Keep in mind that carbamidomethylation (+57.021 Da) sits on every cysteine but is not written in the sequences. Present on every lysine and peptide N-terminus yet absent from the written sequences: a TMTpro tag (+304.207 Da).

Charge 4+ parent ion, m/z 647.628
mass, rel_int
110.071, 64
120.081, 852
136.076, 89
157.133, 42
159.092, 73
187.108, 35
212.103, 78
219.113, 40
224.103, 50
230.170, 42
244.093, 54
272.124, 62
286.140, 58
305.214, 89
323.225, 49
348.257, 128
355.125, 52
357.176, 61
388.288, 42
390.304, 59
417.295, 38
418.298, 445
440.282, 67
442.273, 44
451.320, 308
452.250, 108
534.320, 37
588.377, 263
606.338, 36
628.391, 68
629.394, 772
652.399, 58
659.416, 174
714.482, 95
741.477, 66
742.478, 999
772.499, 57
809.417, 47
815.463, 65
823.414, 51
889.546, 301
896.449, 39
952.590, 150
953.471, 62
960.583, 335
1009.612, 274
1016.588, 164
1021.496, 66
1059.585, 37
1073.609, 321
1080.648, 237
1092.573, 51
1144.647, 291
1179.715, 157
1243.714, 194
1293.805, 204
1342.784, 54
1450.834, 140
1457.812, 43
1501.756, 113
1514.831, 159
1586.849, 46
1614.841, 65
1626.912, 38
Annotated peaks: 451.32 [y_1 +K], 588.38 [y_2 +H], 659.42 [y_3 +A], 772.50 [y_4 +L], 1016.59 [y_6 +PM[Oxidation]], 1073.61 [y_7 +G], 1144.65 [y_8 +A], 1243.71 [y_9 +V], 1342.78 [y_10 +V], 1457.81 [y_11 +D], 1514.83 [y_12 +G], 418.30 [b_1 +I], 629.39 [b_3 +PN], 742.48 [b_4 +I], 889.55 [b_5 +F], 960.58 [b_6 +A], 952.59 [y_6-64], 1009.61 [y_7-64], 1080.65 [y_8-64], 1179.72 [y_9-64], 1450.83 [y_12-64], 390.30 [a_1], 714.48 [a_4], 212.10 [int. PN], 219.11 [int. FA], 272.12 [int. GDV], 286.14 [int. IGD], 357.18 [int. AIGD], 110.07 [immonium H], 120.08 [immonium F], 305.21 [cleaved tag]
Match: IPNIFAIGDVVAGPM[Oxidation]LAHK
ID confidence: 99%
Calculated mass: 2586.4853 Da | Bonds covered: 16 of 18 | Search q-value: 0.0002 | Protein match: Dihydrolipoyl dehydrogenase, mitochondrial (Dld, Q6P6R2) | Protein's organism: Rattus norvegicus | Observed mass: 2586.483 Da | Order not fixed by the main ion series: P2-N3, P14-M15

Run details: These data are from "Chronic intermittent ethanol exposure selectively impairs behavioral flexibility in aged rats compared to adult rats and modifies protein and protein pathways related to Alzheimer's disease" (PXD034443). This sample is of Rattus norvegicus origin. Experimental condition: material: hippocampus; time: aged (70 weeks old at start); tmt mix: ethanol gavage and water gavage rats; fraction: 23. The proteins had been digested by trypsin. What were the spectra measured on? Q Exactive HF.